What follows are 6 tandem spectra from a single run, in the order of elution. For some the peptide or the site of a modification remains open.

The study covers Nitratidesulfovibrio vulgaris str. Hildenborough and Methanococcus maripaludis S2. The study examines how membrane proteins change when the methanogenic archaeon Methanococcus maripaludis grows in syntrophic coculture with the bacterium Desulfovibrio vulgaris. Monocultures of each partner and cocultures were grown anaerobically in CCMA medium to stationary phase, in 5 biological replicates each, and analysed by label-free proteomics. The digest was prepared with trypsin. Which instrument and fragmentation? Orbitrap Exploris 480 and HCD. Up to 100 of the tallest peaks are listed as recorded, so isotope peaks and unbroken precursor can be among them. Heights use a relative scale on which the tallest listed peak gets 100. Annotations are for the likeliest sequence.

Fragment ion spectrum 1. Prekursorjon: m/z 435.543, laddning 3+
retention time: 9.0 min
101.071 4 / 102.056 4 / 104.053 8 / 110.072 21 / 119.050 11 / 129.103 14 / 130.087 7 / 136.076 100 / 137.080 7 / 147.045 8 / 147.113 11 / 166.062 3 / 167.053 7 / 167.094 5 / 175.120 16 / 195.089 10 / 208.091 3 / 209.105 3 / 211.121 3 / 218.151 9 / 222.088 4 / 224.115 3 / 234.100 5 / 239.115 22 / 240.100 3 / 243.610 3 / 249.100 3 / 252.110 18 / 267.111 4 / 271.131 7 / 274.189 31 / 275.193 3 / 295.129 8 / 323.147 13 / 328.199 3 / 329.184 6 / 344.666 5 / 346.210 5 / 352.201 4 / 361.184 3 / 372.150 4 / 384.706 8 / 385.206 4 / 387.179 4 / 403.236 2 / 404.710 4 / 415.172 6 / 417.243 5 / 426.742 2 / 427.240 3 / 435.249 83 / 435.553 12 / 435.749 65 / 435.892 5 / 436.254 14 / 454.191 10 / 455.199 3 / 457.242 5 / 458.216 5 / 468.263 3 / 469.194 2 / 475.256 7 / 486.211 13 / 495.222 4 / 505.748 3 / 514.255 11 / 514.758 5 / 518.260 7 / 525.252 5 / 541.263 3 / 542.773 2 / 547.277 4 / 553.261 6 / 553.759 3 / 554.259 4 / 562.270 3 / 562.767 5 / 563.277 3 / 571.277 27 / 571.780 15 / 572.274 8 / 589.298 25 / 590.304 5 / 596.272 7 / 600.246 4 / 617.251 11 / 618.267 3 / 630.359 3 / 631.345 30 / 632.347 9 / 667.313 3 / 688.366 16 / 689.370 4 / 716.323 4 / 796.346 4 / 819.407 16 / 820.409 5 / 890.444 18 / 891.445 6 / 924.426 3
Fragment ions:
immonium Q: 101.071
immonium E: 102.056
immonium M: 104.053
immonium H: 110.072
y1-H2O: 129.103
y1-NH3: 130.087
immonium Y: 136.076
immonium Y isotope: 137.080
y1: 147.113
int GH-CO: 167.094
int GH: 195.089
b4²⁺: 208.091
int HA: 209.105
y2: 218.151
b5²⁺: 243.610
int GGH: 252.110
int GGHA: 323.147
y3-H2O: 328.199
y3-NH3: 329.184
y3: 346.210
a4: 387.179
b4: 415.172
y4-H2O: 457.242
a5: 458.216
y4: 475.256
b5: 486.211
y9-NH3²⁺: 505.748
y9²⁺: 514.255
y9²⁺ isotope: 514.758
y11-H2O²⁺: 562.270
y11-NH3²⁺: 562.767
y11²⁺: 571.277
y11²⁺ isotope: 571.780
y5: 589.298
y5 isotope: 590.304
b6: 617.251
y6: 688.366
y6 isotope: 689.370
b7: 716.323
y7: 819.407
y7 isotope: 820.409
y8: 890.444
y8 isotope: 891.445
Assignment: YGGHAMVNEQAK
Confidence in the match: 99%
Formula: C55H85N17O18S
Likely co-fragmented peptide: THLEDVR, 2+, precursor 435.23. Ions: y1 175.120, b2 239.115, y2 274.189, b3 352.201, y4 518.260, b5 596.272, y5 631.345

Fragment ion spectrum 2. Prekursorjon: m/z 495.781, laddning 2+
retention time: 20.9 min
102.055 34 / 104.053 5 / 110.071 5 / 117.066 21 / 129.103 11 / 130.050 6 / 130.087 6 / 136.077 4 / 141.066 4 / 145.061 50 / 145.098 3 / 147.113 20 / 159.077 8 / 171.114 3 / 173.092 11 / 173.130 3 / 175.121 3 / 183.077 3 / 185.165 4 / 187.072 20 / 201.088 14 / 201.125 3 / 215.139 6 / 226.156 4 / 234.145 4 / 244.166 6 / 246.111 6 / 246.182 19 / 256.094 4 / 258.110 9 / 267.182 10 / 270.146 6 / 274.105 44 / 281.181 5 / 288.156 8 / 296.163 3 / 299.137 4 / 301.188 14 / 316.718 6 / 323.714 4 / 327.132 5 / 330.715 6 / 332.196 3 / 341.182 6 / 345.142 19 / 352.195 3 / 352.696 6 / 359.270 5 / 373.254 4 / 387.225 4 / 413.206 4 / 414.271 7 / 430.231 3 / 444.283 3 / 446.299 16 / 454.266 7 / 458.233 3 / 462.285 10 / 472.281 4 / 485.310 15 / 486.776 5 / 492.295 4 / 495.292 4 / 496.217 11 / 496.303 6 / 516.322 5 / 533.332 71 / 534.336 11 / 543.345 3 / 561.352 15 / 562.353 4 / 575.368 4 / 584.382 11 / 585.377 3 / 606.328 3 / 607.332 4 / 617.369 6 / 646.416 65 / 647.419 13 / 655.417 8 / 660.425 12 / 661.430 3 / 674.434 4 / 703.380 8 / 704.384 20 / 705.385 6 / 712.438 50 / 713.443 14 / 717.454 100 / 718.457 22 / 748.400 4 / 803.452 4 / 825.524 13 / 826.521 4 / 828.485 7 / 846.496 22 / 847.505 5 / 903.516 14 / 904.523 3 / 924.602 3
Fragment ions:
immonium E: 102.055
a2: 117.066
y1-H2O: 129.103
y1-NH3: 130.087
b2: 145.061
y1: 147.113
int GE-CO: 159.077
int EA-CO: 173.092
int LS-CO: 173.130
int EA-H2O: 183.077
int GE: 187.072
int EA: 201.088
int LS: 201.125
a3: 246.111
y2: 246.182
b3-H2O: 256.094
int GEA: 258.110
int LSS-H2O: 270.146
b3: 274.105
int LSS: 288.156
y6²⁺: 323.714
b4-H2O: 327.132
b4: 345.142
y3: 359.270
int SSIV: 387.225
y4: 446.299
p-H2O²⁺: 486.776
y5: 533.332
y5 isotope: 534.336
y6: 646.416
y6 isotope: 647.419
y7: 717.454
y7 isotope: 718.457
y8-H2O: 828.485
y8: 846.496
y8 isotope: 847.505
y9: 903.516
y9 isotope: 904.523
Assignment: SGEALSSIVK
Confidence in the match: 99%
Formula: C42H75N11O16
Likely co-fragmented peptide: PKHVVVIGAVALGPK, 3+, precursor 495.65. Ions: b2 226.156, y2 244.166, y3 301.188, y4 414.271, b4 462.285, y5 485.310, b5 561.352, y6 584.382, y7 655.417, b6 660.425, y8 712.438, y9 825.524

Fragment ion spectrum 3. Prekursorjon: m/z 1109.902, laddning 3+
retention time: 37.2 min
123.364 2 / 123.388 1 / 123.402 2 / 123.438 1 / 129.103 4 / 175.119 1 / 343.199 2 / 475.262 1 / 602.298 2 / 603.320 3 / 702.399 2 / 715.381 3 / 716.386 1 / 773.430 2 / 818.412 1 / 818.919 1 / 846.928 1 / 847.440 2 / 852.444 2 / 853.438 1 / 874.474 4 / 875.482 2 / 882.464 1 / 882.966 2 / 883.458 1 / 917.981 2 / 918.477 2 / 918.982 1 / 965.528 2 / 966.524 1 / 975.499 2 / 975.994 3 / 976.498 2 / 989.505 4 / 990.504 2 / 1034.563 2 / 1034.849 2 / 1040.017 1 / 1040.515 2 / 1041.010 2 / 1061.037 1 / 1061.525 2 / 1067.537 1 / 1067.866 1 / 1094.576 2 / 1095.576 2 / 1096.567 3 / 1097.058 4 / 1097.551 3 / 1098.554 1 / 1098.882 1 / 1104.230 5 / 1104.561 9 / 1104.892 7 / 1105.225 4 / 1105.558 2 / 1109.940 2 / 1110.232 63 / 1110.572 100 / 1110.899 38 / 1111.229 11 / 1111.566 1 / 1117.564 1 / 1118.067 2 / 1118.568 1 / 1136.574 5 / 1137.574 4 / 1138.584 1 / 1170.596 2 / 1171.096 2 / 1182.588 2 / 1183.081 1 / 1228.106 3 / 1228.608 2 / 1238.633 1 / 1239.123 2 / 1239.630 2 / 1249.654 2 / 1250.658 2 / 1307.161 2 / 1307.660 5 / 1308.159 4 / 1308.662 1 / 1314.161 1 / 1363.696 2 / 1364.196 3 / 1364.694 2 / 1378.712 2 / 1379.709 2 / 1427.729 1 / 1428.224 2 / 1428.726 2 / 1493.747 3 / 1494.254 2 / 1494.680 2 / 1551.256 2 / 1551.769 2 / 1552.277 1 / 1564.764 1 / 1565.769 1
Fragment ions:
y1: 175.119
b3: 343.199
y4: 475.262
b6: 602.298
y5: 603.320
y6: 702.399
b7: 715.381
b7 isotope: 716.386
y7: 773.430
b15²⁺: 818.412
b15²⁺ isotope: 818.919
y15²⁺: 846.928
b8: 852.444
y8: 874.474
y8 isotope: 875.482
b16²⁺: 882.464
b16²⁺ isotope: 882.966
b17²⁺: 917.981
b17²⁺ isotope: 918.477
b17²⁺ 2nd isotope: 918.982
b9: 965.528
b9 isotope: 966.524
b18²⁺: 975.499
b18²⁺ isotope: 975.994
b18²⁺ 2nd isotope: 976.498
y9: 989.505
y9 isotope: 990.504
b19²⁺: 1040.017
b19²⁺ isotope: 1040.515
b19²⁺ 2nd isotope: 1041.010
y19²⁺: 1061.037
b10: 1094.576
b10 isotope: 1095.576
b20²⁺: 1096.567
p-NH3³⁺: 1104.230
p-NH3³⁺ isotope: 1104.561
p-NH3³⁺ 2nd isotope: 1104.892
p-NH3³⁺ 3rd isotope: 1105.225
y20²⁺: 1117.564
y20²⁺ isotope: 1118.067
y20²⁺ 2nd isotope: 1118.568
y10: 1136.574
y10 isotope: 1137.574
y10 2nd isotope: 1138.584
y22²⁺: 1238.633
y11: 1249.654
y11 isotope: 1250.658
y23²⁺: 1307.161
y23²⁺ isotope: 1307.660
y23²⁺ 2nd isotope: 1308.159
y23²⁺ 3rd isotope: 1308.662
y24²⁺: 1363.696
y24²⁺ isotope: 1364.196
y24²⁺ 2nd isotope: 1364.694
b13: 1378.712
b13 isotope: 1379.709
y26²⁺: 1427.729
y26²⁺ isotope: 1428.224
y26²⁺ 2nd isotope: 1428.726
y13: 1493.747
y14: 1564.764
y14 isotope: 1565.769
Assignment: KVDMGAIHLELGNQEKADELFDTAVQQATR
Confidence in the match: 99%
Formula: C142H231N41O49S

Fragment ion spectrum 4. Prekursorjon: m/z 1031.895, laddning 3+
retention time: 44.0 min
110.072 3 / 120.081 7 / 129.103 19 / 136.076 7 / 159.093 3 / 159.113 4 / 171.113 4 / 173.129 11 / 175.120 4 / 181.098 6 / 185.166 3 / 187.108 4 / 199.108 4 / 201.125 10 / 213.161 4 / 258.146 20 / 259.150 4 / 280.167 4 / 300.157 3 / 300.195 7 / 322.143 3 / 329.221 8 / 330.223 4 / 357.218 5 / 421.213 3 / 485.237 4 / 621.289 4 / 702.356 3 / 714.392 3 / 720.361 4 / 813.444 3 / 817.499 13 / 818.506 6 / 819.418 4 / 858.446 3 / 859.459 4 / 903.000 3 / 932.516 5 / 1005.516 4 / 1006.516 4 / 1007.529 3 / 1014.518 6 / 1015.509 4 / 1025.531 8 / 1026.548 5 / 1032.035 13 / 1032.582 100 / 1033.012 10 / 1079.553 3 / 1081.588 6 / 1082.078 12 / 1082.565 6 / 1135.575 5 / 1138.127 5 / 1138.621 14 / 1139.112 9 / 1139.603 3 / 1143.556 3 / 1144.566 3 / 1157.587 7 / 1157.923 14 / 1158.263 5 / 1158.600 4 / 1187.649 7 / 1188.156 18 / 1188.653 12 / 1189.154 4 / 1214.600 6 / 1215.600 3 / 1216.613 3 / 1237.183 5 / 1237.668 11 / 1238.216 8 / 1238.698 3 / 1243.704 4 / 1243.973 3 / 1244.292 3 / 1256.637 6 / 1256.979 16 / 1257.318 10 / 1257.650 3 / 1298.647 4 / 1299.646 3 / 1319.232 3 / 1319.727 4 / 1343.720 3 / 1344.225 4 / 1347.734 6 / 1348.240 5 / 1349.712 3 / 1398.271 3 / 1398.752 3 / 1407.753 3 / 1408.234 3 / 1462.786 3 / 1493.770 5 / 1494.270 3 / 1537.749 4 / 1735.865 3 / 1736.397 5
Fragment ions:
immonium F: 120.081
y1-H2O: 129.103
immonium Y: 136.076
b2: 171.113
b3: 300.157
int VLS: 300.195
int TGY: 322.143
int TGYV: 421.213
b6: 621.289
b7-H2O: 702.356
b7: 720.361
y7: 817.499
y7 isotope: 818.506
b8: 819.418
y17²⁺: 903.000
b9: 932.516
y20²⁺: 1081.588
y21²⁺: 1138.127
y22²⁺: 1187.649
y22²⁺ isotope: 1188.156
y22²⁺ 2nd isotope: 1188.653
y22²⁺ 3rd isotope: 1189.154
y23²⁺: 1237.183
y12: 1349.712
y13: 1462.786
Assignment: IGETGYVVLIEDSGVVLSDSKDPANLFKK
Confidence in the match: 90%
Formula: C139H225N33O46
Likely co-fragmented peptide: SLGVPTVPGSDKPIYDELEAEKVAQSLYEFQEQQGIR, 4+, precursor 1031.03. Ions: y1 175.120, b2 201.125, b3 258.146, y7 858.446, y8 1005.516, b12 1138.621

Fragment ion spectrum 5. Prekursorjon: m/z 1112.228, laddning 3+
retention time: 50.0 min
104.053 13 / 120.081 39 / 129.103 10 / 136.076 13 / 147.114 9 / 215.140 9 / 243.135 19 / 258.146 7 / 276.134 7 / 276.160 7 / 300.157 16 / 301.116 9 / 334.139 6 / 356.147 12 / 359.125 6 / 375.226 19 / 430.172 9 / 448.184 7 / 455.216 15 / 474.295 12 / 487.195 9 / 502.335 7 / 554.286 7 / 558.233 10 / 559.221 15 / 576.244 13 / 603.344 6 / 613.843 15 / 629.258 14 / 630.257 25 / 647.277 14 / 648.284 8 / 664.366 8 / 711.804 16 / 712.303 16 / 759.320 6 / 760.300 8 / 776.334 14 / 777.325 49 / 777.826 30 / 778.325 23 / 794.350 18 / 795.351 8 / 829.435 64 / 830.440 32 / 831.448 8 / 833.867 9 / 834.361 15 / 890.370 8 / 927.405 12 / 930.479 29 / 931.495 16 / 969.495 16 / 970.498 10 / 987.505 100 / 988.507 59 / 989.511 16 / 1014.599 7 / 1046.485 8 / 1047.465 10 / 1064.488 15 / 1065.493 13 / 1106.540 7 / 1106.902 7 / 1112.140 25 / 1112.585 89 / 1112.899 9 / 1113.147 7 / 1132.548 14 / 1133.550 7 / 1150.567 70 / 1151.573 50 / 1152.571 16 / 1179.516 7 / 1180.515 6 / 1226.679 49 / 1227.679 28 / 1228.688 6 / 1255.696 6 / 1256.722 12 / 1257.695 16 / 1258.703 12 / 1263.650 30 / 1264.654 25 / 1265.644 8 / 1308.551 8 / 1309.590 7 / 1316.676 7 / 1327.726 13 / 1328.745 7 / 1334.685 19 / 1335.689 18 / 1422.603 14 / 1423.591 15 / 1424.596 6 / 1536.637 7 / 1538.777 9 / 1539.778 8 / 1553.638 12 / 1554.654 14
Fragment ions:
immonium M: 104.053
immonium F: 120.081
a2: 215.140
b2: 243.135
y4: 502.335
y11²⁺: 613.843
y12²⁺: 664.366
y9: 1014.599
p-NH3³⁺: 1106.540
y11: 1226.679
y11 isotope: 1227.679
y11 2nd isotope: 1228.688
y12: 1327.726
Assignment: ELVDMEGDLRDFALANSMTPDNGELVTLLR
Confidence in the match: 90%
Formula: C142H232N38O50S2
Likely co-fragmented peptide: EGNFGAAFGNVDENMLEGFALYGTPEEVVEK, 3+, precursor 1111.85. Ions: y1 147.114, b3 301.116, y3 375.226, b4 448.184, y4 474.295, b6 576.244, b7 647.277, b8 794.350, y7 829.435, y8 930.479, y9 987.505, b11 1064.488, y10 1150.567, b12 1179.516, y11 1263.650, b13 1308.551, y12 1334.685, b14 1422.603, y14 1538.777, b15 1553.638

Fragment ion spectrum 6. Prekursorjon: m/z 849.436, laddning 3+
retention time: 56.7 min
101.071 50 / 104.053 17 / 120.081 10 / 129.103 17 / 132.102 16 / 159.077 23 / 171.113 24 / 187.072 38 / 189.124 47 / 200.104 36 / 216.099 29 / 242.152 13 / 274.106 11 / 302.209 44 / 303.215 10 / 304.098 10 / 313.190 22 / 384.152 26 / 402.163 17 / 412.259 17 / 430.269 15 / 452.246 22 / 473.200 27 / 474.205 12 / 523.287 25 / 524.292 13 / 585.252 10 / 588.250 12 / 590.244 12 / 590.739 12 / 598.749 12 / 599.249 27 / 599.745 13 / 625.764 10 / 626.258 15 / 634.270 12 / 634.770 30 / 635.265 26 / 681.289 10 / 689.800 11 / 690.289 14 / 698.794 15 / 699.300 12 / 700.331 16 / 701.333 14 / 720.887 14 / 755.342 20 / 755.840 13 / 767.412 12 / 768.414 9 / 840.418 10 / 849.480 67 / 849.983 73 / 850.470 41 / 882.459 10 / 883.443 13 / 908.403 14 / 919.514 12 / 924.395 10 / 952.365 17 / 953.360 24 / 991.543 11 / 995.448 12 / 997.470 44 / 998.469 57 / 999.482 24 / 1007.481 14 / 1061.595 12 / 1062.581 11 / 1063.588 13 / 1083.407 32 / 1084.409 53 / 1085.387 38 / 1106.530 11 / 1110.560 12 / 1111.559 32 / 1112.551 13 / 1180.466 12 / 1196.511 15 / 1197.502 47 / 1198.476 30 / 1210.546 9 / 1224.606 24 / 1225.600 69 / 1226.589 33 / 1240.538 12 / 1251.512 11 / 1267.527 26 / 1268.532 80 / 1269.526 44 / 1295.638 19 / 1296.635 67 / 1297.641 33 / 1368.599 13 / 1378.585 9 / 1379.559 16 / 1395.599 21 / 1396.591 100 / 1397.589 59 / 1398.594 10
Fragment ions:
immonium Q: 101.071
immonium M: 104.053
b13²⁺: 720.887
y8: 908.403
y9: 1007.481
y10: 1106.530
Assignment: KMEAQDVQAIVNLVVMAVEGMDR
Confidence in the match: 60%